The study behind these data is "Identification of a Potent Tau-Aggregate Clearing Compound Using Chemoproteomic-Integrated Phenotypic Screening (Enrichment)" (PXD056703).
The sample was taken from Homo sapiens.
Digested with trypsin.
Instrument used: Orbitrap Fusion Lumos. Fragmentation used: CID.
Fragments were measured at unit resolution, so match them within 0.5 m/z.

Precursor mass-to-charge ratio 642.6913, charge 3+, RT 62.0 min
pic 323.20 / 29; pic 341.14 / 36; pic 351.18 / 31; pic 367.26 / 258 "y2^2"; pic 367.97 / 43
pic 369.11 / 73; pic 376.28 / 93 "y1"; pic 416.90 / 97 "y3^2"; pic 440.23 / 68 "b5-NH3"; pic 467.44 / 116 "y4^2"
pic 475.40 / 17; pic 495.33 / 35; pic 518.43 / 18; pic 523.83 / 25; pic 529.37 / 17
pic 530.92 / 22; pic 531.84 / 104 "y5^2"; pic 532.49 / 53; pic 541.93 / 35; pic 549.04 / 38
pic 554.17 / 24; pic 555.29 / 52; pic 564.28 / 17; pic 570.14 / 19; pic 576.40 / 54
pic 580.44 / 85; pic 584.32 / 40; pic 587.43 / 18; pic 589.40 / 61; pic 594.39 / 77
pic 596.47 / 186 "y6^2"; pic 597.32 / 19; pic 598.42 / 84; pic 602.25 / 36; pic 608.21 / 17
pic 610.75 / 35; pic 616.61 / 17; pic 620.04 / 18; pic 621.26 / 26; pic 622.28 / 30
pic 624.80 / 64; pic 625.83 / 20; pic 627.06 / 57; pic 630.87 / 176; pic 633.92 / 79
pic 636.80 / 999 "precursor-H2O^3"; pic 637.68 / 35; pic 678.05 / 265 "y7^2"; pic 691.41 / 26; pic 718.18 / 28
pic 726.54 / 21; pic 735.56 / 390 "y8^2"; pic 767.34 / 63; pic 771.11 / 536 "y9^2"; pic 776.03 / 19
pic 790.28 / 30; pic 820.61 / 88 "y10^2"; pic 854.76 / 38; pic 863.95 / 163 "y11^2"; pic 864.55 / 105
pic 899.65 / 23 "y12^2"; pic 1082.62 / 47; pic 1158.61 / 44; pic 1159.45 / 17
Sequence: QASVADYEETVK[+229.1629]K[+229.1629] - 99%
Modifications: a TMT 6/10/11-plex tag on K12 and a TMT 6/10/11-plex tag on K13 | Monoisotopic mass: 1925.0512 Da | Mass error: +0.5 ppm | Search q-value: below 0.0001 | Measured neutral mass: 1925.052 Da